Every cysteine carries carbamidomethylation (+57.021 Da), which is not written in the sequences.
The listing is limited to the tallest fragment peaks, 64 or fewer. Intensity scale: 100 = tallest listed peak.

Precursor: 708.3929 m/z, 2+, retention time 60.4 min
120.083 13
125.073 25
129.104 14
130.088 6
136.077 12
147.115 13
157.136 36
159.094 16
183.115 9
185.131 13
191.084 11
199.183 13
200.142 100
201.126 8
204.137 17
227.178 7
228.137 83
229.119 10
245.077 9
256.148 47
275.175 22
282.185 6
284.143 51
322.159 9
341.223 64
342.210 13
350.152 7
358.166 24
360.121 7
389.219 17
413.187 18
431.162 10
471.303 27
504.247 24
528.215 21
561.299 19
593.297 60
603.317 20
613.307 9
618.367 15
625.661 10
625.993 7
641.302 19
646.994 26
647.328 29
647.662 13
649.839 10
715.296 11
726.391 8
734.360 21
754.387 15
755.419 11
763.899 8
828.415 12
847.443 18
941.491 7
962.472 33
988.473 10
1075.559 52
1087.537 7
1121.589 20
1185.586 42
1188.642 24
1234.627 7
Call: NLILDLMVDNQK [almost certain]
Modifications: none
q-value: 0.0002
Protein: PBP1A family penicillin-binding protein (RAK27_15570, A0AAW9JZI9)
Protein positions: 256-267
Stretches of unproven order: N1-L2
Fragment matches: 147.115: y1; 275.175: y2; 389.219: y3; 504.247: y4; 603.317: y5; 734.360: y6; 847.443: y7; 962.472: y8; 1075.559: y9; 1188.642: y10; 228.137: b2; 341.223: b3; 129.104: y1-H2O; 130.088: y1-NH3; 200.142: a2
Further peaks fit a co-eluting peptide: ALPWEDLLPM(ox)DAHFPVAGK, charge 3, m/z 708.36; its peaks: 185.131: b2; 204.137: y2; 282.185: b3; 618.367: y6; 941.491: y9; 1185.586: y11

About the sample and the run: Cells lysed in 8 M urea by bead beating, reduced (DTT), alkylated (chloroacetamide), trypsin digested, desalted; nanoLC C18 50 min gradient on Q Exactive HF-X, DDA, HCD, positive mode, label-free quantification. Protein digestion was performed with trypsin. MS/MS on Q Exactive HF-X, fragmentation by HCD.